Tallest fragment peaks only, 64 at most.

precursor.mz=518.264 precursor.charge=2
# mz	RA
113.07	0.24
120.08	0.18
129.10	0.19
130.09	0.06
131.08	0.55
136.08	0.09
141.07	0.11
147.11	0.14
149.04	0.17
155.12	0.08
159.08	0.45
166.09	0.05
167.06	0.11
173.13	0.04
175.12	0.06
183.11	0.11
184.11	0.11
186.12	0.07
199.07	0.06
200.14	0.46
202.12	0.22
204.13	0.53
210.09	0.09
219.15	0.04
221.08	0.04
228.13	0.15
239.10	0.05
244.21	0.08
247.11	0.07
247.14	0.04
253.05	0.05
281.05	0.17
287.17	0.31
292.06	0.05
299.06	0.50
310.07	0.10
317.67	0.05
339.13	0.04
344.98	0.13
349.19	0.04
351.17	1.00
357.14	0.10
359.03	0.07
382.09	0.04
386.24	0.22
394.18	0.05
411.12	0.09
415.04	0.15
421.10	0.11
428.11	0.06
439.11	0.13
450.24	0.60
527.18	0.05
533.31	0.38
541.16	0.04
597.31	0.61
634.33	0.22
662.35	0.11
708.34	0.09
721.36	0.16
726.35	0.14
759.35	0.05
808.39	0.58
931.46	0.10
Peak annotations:
mz,ion
175.12,y1
634.33,y5
317.67,y5^2
721.36,y6
808.39,y7
228.13,b2
200.14,a2
287.17,a3
120.08,immonium F
Peptide call: NLSSPSQFR
ID confidence: confident
Chemical formula: C44H70N14O15
Monoisotopic mass: 1034.5145 Da
Matched intensity: 19%
Neutral mass: 1034.513 Da

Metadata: Sample species: Entamoeba histolytica HM-1:IMSS. The digesting enzyme was trypsin. The instrument in this experiment was Orbitrap Fusion Lumos.